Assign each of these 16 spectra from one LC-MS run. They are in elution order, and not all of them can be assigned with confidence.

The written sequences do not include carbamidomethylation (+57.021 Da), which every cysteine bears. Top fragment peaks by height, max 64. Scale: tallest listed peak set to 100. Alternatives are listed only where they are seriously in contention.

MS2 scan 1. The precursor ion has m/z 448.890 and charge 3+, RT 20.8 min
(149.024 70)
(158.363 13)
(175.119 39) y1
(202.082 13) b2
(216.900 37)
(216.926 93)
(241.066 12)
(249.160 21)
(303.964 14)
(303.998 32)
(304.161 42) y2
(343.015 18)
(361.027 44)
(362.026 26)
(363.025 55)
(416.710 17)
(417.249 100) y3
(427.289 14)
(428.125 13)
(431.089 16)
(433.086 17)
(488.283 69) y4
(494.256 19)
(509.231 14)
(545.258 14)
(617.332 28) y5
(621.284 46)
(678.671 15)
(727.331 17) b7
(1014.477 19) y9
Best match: NSKPDANEALER picked at isotope +1
ID confidence: 99%
Alternatives: n/a
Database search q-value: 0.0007
Source protein: Chloride intracellular channel 4 (clic4, Q7ZTT4)
Organism: Danio rerio
Residues whose order the peaks leave open: N1-S2, P4-N7

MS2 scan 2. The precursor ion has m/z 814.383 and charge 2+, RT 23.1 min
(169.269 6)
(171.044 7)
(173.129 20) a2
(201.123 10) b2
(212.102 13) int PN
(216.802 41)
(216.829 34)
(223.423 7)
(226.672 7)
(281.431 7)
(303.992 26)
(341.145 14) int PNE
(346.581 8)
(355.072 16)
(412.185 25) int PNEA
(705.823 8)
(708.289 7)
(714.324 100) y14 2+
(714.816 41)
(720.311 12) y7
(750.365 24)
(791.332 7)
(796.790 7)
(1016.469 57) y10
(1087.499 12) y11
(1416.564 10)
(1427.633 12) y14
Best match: TVPNEAPQAN(+0.98)GNESKA
ID confidence: 65%
Alternatives: TVPNEAPQANGN(+0.98)ESKA (prob. 15%); another sequence or form (prob. 20%)
The doubt is over which residue is modified.

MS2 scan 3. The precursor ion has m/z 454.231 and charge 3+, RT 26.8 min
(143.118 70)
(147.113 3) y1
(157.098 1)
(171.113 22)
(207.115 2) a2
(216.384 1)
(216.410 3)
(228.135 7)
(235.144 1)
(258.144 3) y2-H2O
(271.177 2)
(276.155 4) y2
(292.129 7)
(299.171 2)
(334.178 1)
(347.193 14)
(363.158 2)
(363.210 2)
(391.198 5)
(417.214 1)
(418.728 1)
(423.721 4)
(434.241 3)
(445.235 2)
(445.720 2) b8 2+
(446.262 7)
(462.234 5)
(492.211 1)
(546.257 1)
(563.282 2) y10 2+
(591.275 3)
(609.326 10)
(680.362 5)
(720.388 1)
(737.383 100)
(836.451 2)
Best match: FSSKPEDVPPEK picked at isotope +1
ID confidence: 40%
Alternatives: KAAENNRWNEK picked at isotope +1 (prob. 5%); another sequence or form (prob. 55%)
The evidence is split between these peptides.

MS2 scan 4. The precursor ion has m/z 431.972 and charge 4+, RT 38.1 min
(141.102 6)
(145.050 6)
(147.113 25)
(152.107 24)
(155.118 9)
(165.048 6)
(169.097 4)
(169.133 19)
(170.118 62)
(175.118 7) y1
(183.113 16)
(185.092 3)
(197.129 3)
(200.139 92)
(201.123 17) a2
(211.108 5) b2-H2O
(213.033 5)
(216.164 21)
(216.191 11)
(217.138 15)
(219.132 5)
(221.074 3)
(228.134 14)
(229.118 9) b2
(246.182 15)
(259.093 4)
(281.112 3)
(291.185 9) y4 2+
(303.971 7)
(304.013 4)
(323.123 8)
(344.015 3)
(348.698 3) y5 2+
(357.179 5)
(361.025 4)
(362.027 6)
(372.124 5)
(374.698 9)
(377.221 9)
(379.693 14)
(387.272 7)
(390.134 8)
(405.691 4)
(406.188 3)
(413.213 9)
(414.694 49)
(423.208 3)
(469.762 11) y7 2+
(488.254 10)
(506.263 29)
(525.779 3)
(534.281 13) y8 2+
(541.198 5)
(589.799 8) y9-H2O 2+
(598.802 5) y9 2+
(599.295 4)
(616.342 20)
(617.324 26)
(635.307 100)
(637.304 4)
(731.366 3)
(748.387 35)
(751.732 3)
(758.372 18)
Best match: VETTPEEIEDLHRR picked at isotope +1
ID confidence: 98%
Alternatives: n/a
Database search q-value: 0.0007
Source protein: Epoxide hydrolase (ephx1, Q7ZVB4)
Organism: Danio rerio
Residues whose order the peaks leave open: V1-E2, T3-P5, I8-E9, L11-R13

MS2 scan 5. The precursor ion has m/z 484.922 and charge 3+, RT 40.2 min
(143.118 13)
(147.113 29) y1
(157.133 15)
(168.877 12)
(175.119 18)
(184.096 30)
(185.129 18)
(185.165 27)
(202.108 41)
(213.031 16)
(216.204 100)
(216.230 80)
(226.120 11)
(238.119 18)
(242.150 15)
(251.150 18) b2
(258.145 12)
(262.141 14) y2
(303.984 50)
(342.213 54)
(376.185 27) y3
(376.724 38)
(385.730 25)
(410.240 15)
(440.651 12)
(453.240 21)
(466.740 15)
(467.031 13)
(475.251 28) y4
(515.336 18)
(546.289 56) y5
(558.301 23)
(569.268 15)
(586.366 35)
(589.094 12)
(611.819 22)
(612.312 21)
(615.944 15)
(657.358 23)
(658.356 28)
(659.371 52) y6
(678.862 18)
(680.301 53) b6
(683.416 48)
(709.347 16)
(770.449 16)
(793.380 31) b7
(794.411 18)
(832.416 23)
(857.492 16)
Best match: LHEGDQILAVNDK picked at isotope +1
ID confidence: 99%
Alternatives: n/a
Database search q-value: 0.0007
Source protein: Multiple PDZ domain protein isoform X1 (si:dkey-92j12.5, A0AB32TVH8)
Organism: Danio rerio
Residues whose order the peaks leave open: L1-H2, E3-Q6

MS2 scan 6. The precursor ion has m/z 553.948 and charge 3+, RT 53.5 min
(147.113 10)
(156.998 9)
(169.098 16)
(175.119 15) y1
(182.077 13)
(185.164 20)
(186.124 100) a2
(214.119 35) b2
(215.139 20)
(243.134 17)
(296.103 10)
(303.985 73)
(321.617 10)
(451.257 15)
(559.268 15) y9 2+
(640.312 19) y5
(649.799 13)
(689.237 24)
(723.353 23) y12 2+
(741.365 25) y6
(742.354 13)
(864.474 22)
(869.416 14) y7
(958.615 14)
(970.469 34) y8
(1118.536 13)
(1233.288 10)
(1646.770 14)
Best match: NVINTFTQTAQHER picked at isotope +1
ID confidence: 99%
Alternatives: n/a
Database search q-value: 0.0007
Source protein: NADPH:adrenodoxin oxidoreductase, mitochondrial (fdxr, E7FB58)
Organism: Danio rerio
Residues whose order the peaks leave open: N1-V2, I3-T5, A10-E13

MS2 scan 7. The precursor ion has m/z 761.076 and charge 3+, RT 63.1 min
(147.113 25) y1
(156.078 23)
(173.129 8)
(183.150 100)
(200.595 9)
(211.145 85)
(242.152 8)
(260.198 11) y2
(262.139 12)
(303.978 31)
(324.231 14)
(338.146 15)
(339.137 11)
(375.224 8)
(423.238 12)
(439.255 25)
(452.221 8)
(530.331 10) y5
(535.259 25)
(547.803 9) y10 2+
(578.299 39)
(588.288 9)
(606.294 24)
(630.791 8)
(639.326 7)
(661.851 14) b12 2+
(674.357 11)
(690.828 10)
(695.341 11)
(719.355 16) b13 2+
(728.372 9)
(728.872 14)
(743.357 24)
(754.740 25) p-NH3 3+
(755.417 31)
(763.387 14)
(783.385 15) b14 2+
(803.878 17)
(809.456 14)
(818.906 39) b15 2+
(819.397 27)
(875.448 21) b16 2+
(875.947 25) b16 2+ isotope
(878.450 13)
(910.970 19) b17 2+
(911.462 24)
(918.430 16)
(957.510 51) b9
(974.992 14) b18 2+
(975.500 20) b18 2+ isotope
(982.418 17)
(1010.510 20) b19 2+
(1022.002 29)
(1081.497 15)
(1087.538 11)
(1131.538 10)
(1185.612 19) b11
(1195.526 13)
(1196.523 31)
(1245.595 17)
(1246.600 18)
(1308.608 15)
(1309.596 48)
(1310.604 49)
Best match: RIVITGDSDIDHDQALAQAIK picked at isotope +2
ID confidence: 99%
Alternatives: n/a
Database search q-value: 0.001
Source protein: Band 4.1-like protein 2 isoform X1 (wu:fi46h04, A0AC58I782)
Organism: Danio rerio
Residues whose order the peaks leave open: R1-D9, I10-D11

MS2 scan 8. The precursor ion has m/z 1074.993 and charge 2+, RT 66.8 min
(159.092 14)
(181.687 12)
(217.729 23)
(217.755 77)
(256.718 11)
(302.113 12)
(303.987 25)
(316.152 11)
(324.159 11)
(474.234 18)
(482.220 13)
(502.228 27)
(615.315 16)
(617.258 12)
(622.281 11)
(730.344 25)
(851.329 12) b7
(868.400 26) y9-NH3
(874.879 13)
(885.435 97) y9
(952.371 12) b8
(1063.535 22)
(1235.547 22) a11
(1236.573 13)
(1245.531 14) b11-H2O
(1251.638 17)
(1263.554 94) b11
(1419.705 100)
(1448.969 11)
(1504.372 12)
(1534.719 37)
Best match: SDDFRDDTPTLPPESASALN picked at isotope +1
ID confidence: 60%
Alternatives: another sequence or form (prob. 40%)

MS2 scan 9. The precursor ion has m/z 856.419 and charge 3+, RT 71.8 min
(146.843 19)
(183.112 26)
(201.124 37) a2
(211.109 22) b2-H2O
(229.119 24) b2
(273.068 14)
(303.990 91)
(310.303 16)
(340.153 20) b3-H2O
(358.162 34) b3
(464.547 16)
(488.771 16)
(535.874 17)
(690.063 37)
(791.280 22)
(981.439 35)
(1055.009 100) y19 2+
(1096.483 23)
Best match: EVEVPATVTSFSFHEDGVQPHPR picked at isotope +2
ID confidence: 60%
Alternatives: another sequence or form (prob. 40%)

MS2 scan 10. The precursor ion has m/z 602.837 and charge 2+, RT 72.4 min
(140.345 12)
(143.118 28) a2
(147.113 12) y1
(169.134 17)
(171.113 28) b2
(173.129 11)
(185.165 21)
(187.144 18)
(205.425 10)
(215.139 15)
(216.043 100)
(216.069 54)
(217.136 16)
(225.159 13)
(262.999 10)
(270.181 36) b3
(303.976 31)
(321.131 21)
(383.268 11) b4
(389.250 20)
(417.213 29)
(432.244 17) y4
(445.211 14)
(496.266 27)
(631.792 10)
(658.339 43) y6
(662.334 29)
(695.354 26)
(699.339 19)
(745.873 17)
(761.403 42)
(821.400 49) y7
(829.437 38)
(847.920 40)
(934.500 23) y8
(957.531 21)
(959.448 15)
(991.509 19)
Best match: GLVIYPEIGDK picked at isotope +1
ID confidence: 99%
Alternatives: n/a
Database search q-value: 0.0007
Source protein: Ephrin-B1 (efnb1, Q90Z33)
Organism: Danio rerio
Residues whose order the peaks leave open: G1-L2, P6-E7, I8-D10

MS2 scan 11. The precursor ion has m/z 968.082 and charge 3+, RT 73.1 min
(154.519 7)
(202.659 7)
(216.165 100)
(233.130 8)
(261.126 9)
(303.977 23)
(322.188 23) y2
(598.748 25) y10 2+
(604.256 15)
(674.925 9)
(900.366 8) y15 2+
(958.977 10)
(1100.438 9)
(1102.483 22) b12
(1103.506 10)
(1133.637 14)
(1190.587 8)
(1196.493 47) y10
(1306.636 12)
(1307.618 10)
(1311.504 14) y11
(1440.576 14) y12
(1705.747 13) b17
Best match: TSTGSAGGQHAFPYVEDPSDEEMADFR picked at isotope +1
ID confidence: 60%
Alternatives: another sequence or form (prob. 40%)

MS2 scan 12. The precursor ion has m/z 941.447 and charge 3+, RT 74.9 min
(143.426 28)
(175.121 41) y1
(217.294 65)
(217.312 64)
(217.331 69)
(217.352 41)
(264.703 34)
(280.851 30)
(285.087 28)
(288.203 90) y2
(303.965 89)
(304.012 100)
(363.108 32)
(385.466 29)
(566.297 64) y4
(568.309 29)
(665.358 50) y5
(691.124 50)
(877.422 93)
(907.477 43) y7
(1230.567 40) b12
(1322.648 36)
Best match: STTPSPNETVTDPEQNSQELVYDLR picked at isotope +2
ID confidence: 90%
Alternatives: n/a
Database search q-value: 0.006
Source protein: WD repeat-containing protein 11 (wdr11, F1QEB7)
Organism: Danio rerio
Residues whose order the peaks leave open: S1-D12, P13-Q18, E19-L20, Y22-D23

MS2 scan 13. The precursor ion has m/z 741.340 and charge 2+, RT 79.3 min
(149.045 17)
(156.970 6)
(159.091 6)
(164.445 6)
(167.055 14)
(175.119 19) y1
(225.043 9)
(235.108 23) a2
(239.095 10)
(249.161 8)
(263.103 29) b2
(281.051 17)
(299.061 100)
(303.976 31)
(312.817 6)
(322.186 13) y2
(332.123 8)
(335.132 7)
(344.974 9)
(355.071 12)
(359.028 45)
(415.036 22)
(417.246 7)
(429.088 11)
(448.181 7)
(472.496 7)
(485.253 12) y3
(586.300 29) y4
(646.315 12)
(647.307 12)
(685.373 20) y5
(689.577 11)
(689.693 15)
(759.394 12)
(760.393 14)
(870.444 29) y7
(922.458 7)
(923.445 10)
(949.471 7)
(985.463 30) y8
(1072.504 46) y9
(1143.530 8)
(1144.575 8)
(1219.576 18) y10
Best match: FDFSN(+0.98)GQVTYFR
ID confidence: 99%
Alternatives: n/a
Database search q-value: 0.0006
Source protein: Retinoid isomerohydrolase (rpe65a, Q6PBW5)
Organism: Danio rerio
Residues whose order the peaks leave open: F1-D2, G6-Q7

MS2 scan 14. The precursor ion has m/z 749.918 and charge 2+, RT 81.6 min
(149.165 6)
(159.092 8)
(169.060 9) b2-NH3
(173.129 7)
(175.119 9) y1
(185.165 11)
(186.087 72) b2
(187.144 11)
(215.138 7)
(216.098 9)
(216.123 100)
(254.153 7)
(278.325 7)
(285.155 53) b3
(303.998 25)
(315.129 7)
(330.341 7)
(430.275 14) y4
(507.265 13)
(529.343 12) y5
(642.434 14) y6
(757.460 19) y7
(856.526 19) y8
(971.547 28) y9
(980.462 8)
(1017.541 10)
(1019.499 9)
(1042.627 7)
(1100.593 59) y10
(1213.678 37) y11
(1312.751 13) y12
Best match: GQVIEDVDLVGVVR picked at isotope +1
ID confidence: 99%
Alternatives: n/a
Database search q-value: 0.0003
Source protein: SURF1-like protein (surf1, A1L248)
Organism: Danio rerio
Residues whose order the peaks leave open: G1-Q2, G11-V13

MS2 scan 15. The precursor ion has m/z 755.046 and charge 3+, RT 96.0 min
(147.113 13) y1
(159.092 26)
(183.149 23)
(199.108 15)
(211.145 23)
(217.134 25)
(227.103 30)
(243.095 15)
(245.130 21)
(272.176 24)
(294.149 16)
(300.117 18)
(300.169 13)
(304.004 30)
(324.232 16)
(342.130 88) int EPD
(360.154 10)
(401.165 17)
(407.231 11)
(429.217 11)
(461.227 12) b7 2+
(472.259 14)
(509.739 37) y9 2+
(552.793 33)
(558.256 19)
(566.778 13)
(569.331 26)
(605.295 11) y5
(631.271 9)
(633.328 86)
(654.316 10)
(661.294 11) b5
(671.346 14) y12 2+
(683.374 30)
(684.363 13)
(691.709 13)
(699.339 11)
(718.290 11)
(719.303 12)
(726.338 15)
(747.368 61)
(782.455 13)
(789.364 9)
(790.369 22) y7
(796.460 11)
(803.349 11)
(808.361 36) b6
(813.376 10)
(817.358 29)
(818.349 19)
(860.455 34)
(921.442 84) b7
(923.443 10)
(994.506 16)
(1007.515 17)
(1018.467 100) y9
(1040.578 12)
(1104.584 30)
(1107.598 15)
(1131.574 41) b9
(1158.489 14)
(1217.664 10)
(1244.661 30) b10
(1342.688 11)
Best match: REPDYFLPILPMGQTNNEK picked at isotope +1
ID confidence: 90%
Alternatives: n/a
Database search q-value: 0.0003
Source protein: Si:dkey-19f23.3 (tm6sf2b, A1L2E0)
Organism: Danio rerio
Residues whose order the peaks leave open: R1-Y5, P8-I9, P11-M12, G13-Q14, T15-E18

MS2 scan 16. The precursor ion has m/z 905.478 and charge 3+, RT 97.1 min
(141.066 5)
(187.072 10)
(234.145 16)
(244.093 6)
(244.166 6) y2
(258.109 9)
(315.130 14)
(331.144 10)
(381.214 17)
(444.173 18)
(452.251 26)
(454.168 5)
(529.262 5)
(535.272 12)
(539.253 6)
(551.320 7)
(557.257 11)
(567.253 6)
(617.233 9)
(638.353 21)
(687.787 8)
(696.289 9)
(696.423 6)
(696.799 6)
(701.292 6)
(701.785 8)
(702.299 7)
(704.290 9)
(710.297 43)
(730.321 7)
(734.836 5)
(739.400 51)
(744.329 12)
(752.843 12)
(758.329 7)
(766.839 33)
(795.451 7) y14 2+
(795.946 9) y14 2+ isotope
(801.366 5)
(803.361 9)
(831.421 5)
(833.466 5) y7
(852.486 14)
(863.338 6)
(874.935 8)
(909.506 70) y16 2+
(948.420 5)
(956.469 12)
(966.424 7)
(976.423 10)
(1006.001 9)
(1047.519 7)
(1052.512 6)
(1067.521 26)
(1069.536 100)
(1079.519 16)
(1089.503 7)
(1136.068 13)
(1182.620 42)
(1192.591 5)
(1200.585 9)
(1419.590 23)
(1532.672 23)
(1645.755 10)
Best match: LGANGYTFAIDPNGYVLLHPNLQPK picked at isotope +2
ID confidence: 30%
Alternatives: another sequence or form (prob. 70%)

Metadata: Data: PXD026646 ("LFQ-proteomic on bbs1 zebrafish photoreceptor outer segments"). Source species: Danio rerio. Sample details: material: photoreceptor outer segments (retina); genotype: bbs1 knockout; time: adult, 5 months; extract: sucrose gradient enriched outer segments. Protease used: trypsin. Spectra were acquired by HCD fragmentation; the instrument was Q Exactive HF.